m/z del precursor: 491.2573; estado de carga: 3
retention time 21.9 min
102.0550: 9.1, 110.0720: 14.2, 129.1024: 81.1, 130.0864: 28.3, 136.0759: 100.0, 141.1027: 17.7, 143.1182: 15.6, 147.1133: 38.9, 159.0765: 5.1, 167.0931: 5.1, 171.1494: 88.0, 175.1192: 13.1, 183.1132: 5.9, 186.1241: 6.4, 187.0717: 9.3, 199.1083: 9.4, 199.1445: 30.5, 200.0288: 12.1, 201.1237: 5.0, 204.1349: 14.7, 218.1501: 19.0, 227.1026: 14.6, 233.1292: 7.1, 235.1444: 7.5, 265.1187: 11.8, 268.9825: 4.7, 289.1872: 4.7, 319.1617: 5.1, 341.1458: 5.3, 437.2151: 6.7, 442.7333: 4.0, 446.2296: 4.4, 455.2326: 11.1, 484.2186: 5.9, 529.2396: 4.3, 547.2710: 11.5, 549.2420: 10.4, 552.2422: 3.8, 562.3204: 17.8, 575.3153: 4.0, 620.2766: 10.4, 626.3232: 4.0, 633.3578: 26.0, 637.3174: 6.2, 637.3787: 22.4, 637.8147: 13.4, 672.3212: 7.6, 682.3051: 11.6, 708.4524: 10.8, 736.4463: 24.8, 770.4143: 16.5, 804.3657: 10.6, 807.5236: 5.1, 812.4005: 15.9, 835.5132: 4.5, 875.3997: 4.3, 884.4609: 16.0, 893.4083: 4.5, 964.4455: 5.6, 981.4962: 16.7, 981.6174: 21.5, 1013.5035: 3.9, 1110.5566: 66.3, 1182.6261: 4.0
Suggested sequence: VVYPENHAATTAAK, 99%
Modified residues: none | Theoretical neutral mass: 1470.7467 Da | Backbone bonds with an ion: 10 of 13 | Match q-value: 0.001 | Neutral mass: 1470.750 Da | Residues the ladder does not order: A9-T11
Fragment assignments: immonium E 102.0550, immonium H 110.0720, y1-H2O 129.1024, y1-NH3 130.0864, immonium Y 136.0759, y1 147.1133, a2 171.1494, internal PE-CO 199.1083, b2 199.1445, y2-NH3 201.1237, y2 218.1501, internal PE 227.1026, y3 289.1872, internal PEN 341.1458, y9^2 442.7333, y11-NH3^2 547.2710, internal PENHA 549.2420, y6 562.3204, internal PENHAA 620.2766, y7 633.3578, y12^2 637.3174, y8 770.4143, y9 884.4609, b9-NH3 964.4455, y10 1013.5035, y11 1110.5566

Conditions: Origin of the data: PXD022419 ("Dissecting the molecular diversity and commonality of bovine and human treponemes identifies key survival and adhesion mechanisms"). The sample: organism: Treponema phagedenis; material: cell pellet. Proteolysis: trypsin. Acquired on Q Exactive.